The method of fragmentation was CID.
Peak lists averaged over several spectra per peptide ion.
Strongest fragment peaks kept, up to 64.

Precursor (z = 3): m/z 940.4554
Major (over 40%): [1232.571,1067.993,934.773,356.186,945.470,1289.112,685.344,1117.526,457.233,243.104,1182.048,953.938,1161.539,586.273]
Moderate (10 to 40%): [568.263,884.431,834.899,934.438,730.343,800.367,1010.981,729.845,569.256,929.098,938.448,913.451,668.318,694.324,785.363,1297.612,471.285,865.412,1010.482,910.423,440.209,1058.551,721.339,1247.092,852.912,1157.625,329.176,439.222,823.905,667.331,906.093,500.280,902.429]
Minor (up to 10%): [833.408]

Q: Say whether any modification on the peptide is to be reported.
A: No, none to report.

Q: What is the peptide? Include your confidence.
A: NQLTEVDISDFVAGRPEDEALDVMR
P(correct): 99%
Could also be: none in contention

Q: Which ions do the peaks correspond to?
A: y7 833.41; y12^2 694.32; y13^2 729.85; y15^2 852.91; y16^2 910.42; y17^2 953.94; y18^2 1010.48; y19^2 1067.99; y20^2 1117.53; y21^2 1182.05; y22^2 1232.57; y23^2 1289.11; y24^3 902.43; b2 243.10; b3 356.19; b4 457.23; b5 586.27; b6 685.34; b7 800.37; b8 913.45; b4-H2O 439.22; b4-NH3 440.21; b5-H2O 568.26; b6-H2O 667.33; b6-NH3 668.32; parent-H2O^3 934.44; parent-NH3^3 934.77; y13^2 13C 730.34; y18^2 13C 1010.98